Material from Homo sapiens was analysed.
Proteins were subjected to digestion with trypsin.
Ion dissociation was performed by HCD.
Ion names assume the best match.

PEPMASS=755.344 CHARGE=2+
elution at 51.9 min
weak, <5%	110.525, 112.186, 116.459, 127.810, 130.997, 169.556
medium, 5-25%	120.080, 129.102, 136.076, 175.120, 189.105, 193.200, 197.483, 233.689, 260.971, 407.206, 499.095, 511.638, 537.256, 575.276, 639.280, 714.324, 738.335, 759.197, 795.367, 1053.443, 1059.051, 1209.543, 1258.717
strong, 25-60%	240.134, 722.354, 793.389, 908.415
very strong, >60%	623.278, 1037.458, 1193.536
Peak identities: y1 +R (175.120), y3 +MT (407.206), y5 +SE (623.278), y6 +V (722.354), y7 +A (793.389), y8 +D (908.415), y9 +E (1037.458), y11 +GV (1193.536), a1 (129.102)
Top candidate: (carb)-IC(cam)GVEDAVSEMTR (0.90)
PTMs: carbamylation on the N-terminus and carbamidomethylation on C2
Cleavages seen: 8 of 12
Species: Homo sapiens
Measured neutral mass: 1508.673 Da
Residues the ladder does not order: I1-C2, G3-V4, S9-E10, M11-T12